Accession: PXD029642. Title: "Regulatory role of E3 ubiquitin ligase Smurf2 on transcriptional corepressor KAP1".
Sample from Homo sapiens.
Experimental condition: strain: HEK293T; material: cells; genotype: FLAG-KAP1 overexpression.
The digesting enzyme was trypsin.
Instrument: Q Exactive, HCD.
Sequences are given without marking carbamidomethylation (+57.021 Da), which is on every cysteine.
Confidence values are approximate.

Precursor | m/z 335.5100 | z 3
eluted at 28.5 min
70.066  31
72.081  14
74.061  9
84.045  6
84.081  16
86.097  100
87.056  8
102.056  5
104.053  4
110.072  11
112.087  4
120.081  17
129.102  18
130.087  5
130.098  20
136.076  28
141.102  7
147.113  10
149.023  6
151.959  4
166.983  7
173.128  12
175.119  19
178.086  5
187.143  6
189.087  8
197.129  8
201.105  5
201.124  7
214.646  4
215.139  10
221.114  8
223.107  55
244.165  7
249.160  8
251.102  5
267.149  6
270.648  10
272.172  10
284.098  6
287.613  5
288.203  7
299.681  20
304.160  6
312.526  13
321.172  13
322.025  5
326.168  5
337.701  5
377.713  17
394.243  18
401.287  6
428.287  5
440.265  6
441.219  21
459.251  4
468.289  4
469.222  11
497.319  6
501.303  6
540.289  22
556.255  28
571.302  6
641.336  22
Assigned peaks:
| m/z | ion |
|---|---|
| 72.081 | V immonium |
| 74.061 | T immonium |
| 84.045 | E-H2O immonium |
| 86.097 | L/I immonium |
| 102.056 | E immonium |
| 110.072 | H immonium |
| 112.087 | R-NH3 immonium |
| 136.076 | Y immonium |
| 173.128 | int TV-CO |
| 175.119 | y1 |
| 187.143 | int LT-CO |
| 197.129 | int LT-H2O |
| 201.124 | int TV |
| 215.139 | int LT |
| 221.114 | y3++ |
| 223.107 | a2 |
| 251.102 | b2 |
| 270.648 | y4++ |
| 304.160 | y2 |
| 321.172 | y5++ |
| 377.713 | y6++ |
| 441.219 | y3 |
| 540.289 | y4 |
| 641.336 | y5 |
Candidate: SYLTVHER
ID confidence: high
Modified residues: none | Molecular formula: C44H69N13O14 | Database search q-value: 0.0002 | Protein: Zinc finger protein 337 (ZNF337, Q9Y3M9) | Protein's organism: Homo sapiens | Order not shown by the fragments: S1-Y2